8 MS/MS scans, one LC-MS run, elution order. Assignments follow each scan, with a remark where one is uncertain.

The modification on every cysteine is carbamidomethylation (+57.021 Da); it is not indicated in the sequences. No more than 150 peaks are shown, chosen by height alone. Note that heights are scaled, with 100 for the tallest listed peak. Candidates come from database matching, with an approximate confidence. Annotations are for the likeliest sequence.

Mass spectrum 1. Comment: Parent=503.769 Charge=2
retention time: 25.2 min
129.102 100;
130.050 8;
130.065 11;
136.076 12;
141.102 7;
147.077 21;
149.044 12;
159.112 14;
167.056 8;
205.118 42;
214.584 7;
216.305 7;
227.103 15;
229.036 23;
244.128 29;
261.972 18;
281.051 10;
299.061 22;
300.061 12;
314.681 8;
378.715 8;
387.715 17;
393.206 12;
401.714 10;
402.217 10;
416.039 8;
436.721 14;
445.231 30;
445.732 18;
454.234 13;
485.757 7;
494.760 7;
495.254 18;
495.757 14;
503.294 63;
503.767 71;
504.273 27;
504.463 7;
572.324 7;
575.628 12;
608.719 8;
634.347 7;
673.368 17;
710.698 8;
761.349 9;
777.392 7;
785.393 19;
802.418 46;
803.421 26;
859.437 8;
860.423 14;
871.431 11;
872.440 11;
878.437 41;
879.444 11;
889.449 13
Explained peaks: prec++ 503.77, b6+ 802.42, y2+ 205.12, y7+ 878.44, b7++ 445.23, b6+ isotope 803.42, b6-NH3+ 785.39, prec-NH3++ 495.25, b7++ isotope 445.73, b5+ 673.37, y7-H2O+ 860.42, prec-NH3++ isotope 495.76, b7-NH3++ 436.72, b7+ 889.45, b6-NH3++ 393.21, b7-H2O+ 871.43, y7+ isotope 879.44, b7-H2O+ isotope 872.44, b6++ 401.71, b6++ isotope 402.22, y6+ 777.39, prec-H2O++ 494.76
Proposed peptide: KTRTWESV
Assignment confidence: 95%
Alternative assignments: -
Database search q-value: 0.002 | Protein match: ADP-sugar pyrophosphatase (NUDT5, Q9UKK9) | Observed mass: 1005.523 Da

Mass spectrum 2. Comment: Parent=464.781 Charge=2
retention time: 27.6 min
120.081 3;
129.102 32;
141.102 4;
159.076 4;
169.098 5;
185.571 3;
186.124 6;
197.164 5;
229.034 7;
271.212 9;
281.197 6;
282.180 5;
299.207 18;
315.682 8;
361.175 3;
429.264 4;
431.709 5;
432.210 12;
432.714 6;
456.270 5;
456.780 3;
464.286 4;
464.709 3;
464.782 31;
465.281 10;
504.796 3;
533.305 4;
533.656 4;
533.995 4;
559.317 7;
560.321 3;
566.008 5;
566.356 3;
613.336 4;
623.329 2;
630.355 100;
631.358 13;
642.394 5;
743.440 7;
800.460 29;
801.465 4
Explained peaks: y6+ 630.36, prec++ 464.78, y8+ 800.46, b3+ 299.21, y6+ isotope 631.36, prec++ isotope 465.28, a3+ 271.21, y6++ 315.68, y7+ 743.44, b3-H2O+ 281.20, b2+ 186.12, prec-NH3++ 456.27, b3-NH3+ 282.18, b2-NH3+ 169.10, y5+ 533.31, y8+ isotope 801.47, y6-NH3+ 613.34
Proposed peptide: KGIPSSLRA
Assignment confidence: 95%
Alternative assignments: -
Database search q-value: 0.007 | Protein match: TBC1 domain family member 10B (TBC1D10B, Q4KMP7) | Observed mass: 927.547 Da

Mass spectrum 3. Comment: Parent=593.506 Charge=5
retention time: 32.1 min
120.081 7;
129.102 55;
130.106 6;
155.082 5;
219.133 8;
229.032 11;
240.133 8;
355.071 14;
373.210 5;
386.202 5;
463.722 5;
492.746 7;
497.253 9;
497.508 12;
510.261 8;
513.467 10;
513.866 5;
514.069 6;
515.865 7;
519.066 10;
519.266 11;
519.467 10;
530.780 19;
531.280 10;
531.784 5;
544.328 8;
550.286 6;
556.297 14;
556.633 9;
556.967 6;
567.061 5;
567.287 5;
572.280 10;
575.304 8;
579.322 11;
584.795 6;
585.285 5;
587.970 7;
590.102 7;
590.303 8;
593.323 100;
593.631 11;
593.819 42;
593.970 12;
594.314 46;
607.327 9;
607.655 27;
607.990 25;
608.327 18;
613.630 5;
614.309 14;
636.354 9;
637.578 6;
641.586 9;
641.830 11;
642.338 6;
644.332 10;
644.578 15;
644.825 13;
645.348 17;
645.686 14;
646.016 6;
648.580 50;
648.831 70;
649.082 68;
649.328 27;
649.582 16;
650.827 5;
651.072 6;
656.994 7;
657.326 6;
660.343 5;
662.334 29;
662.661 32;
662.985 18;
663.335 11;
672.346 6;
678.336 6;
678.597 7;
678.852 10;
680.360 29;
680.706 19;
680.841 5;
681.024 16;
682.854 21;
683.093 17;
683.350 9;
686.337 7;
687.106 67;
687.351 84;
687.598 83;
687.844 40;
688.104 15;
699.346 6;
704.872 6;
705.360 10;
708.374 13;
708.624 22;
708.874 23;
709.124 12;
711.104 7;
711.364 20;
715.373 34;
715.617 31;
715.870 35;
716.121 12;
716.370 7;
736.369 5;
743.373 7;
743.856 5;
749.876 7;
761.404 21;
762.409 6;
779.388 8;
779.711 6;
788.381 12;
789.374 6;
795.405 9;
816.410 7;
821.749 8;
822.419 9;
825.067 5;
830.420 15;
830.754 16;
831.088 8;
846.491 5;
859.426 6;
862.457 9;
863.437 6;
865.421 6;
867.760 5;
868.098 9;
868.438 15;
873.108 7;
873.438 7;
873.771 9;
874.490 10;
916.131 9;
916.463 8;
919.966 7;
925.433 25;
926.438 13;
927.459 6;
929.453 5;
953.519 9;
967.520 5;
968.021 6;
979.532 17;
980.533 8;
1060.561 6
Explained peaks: y20+++ 680.36, b18+++ 662.33, b8+ 925.43, y10+ 979.53, b5+ 614.31, b8+ isotope 926.44, y13++ 644.83, b7+ 788.38, y24+++ 822.42, b2-NH3+ 240.13, y2+ 219.13, prec-NH3^5 isotope 590.30, b23+++ 821.75, y10+ isotope 980.53, b2-H2O++ 120.08, prec-NH3^5 590.10, y4+ 373.21, b3+ 386.20
Proposed peptide: KQELDSSHPPKQSGRPPDPGRPAQPGLS
Assignment confidence: 90%
Alternative assignments: -
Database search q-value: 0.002 | Protein match: Protein piccolo (PCLO, Q9Y6V0) | Observed mass: 2962.494 Da

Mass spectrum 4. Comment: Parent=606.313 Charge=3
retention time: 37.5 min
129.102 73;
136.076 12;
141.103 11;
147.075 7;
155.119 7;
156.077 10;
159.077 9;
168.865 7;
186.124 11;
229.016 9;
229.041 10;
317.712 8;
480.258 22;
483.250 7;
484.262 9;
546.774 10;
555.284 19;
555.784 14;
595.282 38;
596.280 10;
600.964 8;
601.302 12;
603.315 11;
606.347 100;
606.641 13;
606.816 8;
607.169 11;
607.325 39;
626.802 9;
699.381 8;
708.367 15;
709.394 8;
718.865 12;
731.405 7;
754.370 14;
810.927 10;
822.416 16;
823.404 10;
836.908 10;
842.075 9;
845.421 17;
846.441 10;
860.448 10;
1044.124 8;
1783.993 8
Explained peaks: no ion series assigned
Proposed peptide: not identified
Observed mass: 1815.917 Da

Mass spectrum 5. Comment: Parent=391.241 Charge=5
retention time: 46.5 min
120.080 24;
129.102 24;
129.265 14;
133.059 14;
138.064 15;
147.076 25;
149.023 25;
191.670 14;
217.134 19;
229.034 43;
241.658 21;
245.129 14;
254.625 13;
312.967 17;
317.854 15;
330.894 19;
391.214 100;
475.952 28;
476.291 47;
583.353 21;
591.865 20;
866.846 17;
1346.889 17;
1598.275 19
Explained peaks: no ion series assigned
Proposed peptide: no peptide assigned
Observed mass: 1951.169 Da

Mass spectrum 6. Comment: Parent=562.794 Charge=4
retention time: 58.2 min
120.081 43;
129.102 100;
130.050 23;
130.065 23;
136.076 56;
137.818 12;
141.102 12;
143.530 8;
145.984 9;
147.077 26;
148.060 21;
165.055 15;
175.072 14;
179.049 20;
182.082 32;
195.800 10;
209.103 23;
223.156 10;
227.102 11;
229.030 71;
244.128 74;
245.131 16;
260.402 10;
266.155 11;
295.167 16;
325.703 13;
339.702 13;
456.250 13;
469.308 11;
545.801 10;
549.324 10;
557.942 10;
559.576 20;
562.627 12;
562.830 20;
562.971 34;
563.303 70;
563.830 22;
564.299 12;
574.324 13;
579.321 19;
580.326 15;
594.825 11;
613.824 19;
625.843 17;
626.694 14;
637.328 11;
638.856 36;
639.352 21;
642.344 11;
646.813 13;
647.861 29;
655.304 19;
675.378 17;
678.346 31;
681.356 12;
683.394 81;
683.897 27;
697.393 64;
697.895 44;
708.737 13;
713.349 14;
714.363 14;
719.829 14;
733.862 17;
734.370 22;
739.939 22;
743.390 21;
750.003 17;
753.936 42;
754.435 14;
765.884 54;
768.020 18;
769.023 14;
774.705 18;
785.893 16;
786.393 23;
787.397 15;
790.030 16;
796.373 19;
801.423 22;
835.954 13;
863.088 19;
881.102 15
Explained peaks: immonium F 120.08, y12++ 678.35, y14++ isotope 786.39, y13-NH3++ isotope 734.37, y11++ 613.82, b5+ 579.32, y13-NH3++ 733.86, y14++ 785.89, b5+ isotope 580.33, y2-H2O+ 175.07, b6++ 339.70
Proposed peptide: KHIAEVSQEVTRSLKDFSSS
Assignment confidence: 60%
Alternative assignments: something else, probability 40%
Observed mass: 2247.147 Da

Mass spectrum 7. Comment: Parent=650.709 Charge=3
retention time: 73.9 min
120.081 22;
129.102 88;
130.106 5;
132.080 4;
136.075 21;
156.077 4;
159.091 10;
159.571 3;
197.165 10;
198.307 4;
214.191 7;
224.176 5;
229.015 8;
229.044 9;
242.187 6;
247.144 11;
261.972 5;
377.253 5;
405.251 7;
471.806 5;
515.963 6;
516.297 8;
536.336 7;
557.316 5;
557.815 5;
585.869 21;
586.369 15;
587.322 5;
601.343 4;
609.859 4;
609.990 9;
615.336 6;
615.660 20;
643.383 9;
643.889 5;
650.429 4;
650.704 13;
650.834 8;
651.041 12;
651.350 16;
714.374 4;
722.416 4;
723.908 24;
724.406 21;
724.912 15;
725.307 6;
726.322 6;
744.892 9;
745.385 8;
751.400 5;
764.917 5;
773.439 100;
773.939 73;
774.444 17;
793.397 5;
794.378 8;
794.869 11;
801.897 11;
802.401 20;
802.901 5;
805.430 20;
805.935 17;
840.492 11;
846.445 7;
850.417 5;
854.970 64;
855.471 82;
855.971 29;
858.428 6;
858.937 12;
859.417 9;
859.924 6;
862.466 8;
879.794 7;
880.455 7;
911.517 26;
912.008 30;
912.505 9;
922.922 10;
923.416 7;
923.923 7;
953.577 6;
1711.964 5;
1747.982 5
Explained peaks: y13++ 773.44, y14++ isotope 855.47, y13++ isotope 773.94, y14++ 854.97, y14++ 2nd isotope 855.97, y15++ 911.52, immonium Y 136.08, y10++ 585.87, y13++ 2nd isotope 774.44, y10++ isotope 586.37, y11++ 643.38, y13+++ isotope 516.30, b3+ 405.25, a2+ 214.19, y13+++ 515.96, y8-NH3+ 953.58, b2+ 242.19, a3+ 377.25, y13-NH3++ 764.92, b2-H2O+ 224.18, y11++ isotope 643.89
Proposed peptide: KIYPYDSLIVTNRIRV
Assignment confidence: 90%
Alternative assignments: -
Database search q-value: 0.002 | Protein match: Actin-binding LIM protein 2 (ABLIM2, Q6H8Q1) | Observed mass: 1949.105 Da

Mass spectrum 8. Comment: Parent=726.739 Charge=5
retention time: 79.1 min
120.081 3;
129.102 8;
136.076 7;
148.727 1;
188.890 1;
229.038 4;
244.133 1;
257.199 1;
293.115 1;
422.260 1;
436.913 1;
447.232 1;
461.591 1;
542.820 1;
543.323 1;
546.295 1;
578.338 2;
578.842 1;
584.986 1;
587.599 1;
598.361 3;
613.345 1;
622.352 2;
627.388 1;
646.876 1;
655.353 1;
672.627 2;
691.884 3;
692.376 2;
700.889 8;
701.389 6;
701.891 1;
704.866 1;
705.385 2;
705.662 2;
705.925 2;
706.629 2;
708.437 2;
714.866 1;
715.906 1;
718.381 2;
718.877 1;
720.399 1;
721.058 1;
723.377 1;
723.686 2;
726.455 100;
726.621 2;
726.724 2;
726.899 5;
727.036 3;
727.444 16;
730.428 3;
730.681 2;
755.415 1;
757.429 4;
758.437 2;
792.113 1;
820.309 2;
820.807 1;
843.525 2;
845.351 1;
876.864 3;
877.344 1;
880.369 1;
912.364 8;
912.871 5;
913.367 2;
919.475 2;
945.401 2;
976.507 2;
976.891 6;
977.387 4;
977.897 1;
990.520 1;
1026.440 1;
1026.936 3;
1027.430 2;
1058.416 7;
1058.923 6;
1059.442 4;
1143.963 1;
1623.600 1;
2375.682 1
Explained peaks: no ion series assigned
Proposed peptide: no peptide assigned
Observed mass: 3628.659 Da

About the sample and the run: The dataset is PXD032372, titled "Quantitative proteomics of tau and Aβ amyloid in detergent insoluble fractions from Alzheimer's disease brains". Sample species: Homo sapiens. Experimental condition: material: frontal cortex; clinical group: Alzheimer's disease. Proteins were subjected to digestion with Lys-N. Acquisition: HCD on Orbitrap Eclipse.